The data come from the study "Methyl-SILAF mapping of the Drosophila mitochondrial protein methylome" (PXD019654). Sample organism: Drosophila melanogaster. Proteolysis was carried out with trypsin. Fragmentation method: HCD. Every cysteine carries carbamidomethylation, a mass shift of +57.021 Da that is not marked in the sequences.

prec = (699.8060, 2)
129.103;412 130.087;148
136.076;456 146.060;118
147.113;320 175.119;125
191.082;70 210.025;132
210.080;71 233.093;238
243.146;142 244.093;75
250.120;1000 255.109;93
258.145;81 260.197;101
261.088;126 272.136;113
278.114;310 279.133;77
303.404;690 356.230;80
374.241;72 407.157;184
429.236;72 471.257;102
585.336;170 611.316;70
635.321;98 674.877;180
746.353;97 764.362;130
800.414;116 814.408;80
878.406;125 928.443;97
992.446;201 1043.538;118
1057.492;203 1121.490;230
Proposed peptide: NYENNEM[Oxidation]NNIK (prob. 0.99)
Mods: oxidation on M7
Elemental formula: C56H87N17O23S
Mass error: +6.6 ppm
Cleavages seen: 8 of 10
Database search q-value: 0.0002
Organism: Drosophila melanogaster
Measured neutral mass: 1397.597 Da
Stretches of unproven order: N1-Y2, M7-N8
Peak annotations:
129.103;412[y1-H2O] 130.087;148[y1-NH3]
136.076;456[Imm-Y] 146.060;118[?]
147.113;320[y1] 175.119;125[?]
191.082;70[?] 210.025;132[?]
210.080;71[?] 233.093;238[?]
243.146;142[?] 244.093;75[internal EN]
250.120;1000[a2] 255.109;93[?]
258.145;81[?] 260.197;101[y2]
261.088;126[b2-NH3] 272.136;113[?]
278.114;310[b2] 279.133;77[?]
303.404;690[?] 356.230;80[y3-H2O]
374.241;72[y3] 407.157;184[b3]
429.236;72[?] 471.257;102[y4-NH3]
585.336;170[?] 611.316;70[?]
635.321;98[y5] 674.877;180[?]
746.353;97[y6-H2O] 764.362;130[y6]
800.414;116[?] 814.408;80[y7-CH4SO]
878.406;125[y7] 928.443;97[?]
992.446;201[y8] 1043.538;118[?]
1057.492;203[y9-CH4SO] 1121.490;230[y9]